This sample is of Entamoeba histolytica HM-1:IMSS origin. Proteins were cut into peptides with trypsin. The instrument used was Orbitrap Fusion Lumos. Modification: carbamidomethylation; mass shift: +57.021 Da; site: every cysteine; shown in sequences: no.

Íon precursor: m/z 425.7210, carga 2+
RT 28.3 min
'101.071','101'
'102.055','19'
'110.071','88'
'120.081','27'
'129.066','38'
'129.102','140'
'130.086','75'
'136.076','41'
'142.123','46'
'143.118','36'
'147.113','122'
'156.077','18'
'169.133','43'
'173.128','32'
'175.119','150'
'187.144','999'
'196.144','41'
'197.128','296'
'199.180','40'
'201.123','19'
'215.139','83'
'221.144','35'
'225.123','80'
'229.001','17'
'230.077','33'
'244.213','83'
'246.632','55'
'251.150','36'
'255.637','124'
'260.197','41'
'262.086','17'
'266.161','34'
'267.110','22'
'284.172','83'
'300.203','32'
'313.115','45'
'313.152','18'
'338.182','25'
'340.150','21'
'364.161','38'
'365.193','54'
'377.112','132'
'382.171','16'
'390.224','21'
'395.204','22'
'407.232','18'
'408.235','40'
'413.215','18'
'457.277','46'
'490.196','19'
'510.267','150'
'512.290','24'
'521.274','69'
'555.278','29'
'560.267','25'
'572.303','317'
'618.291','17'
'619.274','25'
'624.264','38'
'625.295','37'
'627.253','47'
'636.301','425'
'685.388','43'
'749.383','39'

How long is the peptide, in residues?
The peptide has 7 residues.

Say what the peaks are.
129.102 -> y1-H2O | 130.086 -> y1-NH3 | 147.113 -> y1 | 187.144 -> a2 | 197.128 -> b2-H2O | 215.139 -> b2 | 230.077 -> internal-DN | 260.197 -> y2 | 262.086 -> internal-NM(+15.99) | 377.112 -> internal-DNM(+15.99) | 407.232 -> y3 | 457.277 -> y4-CH4SO | 490.196 -> internal-IDNM(+15.99) | 521.274 -> y4 | 572.303 -> y5-CH4SO | 618.291 -> y5-H2O | 619.274 -> y5-NH3 | 636.301 -> y5 | 685.388 -> y6-CH4SO | 749.383 -> y6

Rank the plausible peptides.
TIDNM(+15.99)LK (99%)

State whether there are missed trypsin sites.
Zero missed sites.